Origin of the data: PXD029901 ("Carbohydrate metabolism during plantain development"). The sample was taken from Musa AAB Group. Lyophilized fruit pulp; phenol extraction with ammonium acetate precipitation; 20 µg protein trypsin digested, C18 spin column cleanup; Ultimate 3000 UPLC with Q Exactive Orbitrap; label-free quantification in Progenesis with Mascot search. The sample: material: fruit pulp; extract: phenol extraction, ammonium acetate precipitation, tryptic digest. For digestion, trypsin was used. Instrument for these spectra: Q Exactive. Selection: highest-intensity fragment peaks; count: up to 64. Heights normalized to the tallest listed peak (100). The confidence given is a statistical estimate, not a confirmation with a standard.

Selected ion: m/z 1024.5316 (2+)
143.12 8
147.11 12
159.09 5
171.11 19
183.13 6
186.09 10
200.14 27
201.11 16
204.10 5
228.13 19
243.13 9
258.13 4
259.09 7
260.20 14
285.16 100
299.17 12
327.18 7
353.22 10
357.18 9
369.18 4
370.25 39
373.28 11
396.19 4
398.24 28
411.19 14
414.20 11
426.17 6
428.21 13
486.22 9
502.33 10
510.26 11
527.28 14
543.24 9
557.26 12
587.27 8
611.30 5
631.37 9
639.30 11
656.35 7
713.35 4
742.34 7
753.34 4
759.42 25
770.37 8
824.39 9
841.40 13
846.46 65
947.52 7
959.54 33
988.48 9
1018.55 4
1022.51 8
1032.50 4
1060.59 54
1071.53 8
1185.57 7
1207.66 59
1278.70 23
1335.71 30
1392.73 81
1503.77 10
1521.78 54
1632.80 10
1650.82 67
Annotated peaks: 147.11 y1 +K, 260.20 y2 +L, 373.28 y3 +I, 502.33 y4 +E, 631.37 y5 +E, 759.42 y7 +GA, 846.46 y8 +S, 959.54 y9 +I, 1060.59 y10 +T, 1207.66 y11 +F, 1278.70 y12 +A, 1335.71 y13 +G, 1392.73 y14 +G, 1521.78 y15 +E, 1650.82 y16 +E, 171.11 b2 +VA, 285.16 b3 +N, 398.24 b4 +I, 527.28 b5 +E, 713.35 b7 +EG, 770.37 b8 +G, 841.40 b9 +A, 1503.77 y15-H2O, 1632.80 y16-H2O, 510.26 b5-NH3, 639.30 b6-NH3, 753.34 b8-NH3, 1185.57 b12-NH3, 143.12 a2, 370.25 a4, 186.09 internal AN, 243.13 internal IE, 259.09 internal EE, 299.17 internal ANI, 357.18 internal NIE, 428.21 internal ANIE, 486.22 internal NIEE
Suggested sequence: VANIEEGGAFTISGAEEILK
How sure: 99%
Formula: C90H146N22O32; Calculated monoisotopic mass: 2047.0474 Da; Cleavages seen: 17 of 19; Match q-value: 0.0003